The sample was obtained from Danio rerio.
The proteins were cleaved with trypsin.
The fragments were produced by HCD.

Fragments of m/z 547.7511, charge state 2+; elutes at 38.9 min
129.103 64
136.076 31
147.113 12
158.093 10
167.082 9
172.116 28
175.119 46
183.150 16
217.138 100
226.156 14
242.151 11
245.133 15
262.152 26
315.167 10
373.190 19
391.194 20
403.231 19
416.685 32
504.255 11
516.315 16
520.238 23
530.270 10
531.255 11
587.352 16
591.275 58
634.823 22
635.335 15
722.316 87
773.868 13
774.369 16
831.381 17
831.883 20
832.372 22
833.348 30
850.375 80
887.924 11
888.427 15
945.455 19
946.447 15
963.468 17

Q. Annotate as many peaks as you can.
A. 158.093: y(1)-NH3; 175.119: y(1); 217.138: a(2); 242.151: LQ internal; 245.133: b(2); 262.152: y(2); 373.190: b(3); 391.194: y(3); 416.685: y(7)-H2O²⁺; 520.238: y(4); 591.275: y(5); 722.316: y(6); 832.372: y(7)-H2O; 833.348: b(7); 850.375: y(7); 945.455: y(8)-H2O; 963.468: y(8)

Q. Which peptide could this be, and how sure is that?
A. MLQMAEESR (secure)
Likely co-fragmented peptide: KGEPLDYDGDRSEHAIVER [z=4] - 315.167: b(3); 403.231: y(3); 516.315: y(4); 587.352: y(5)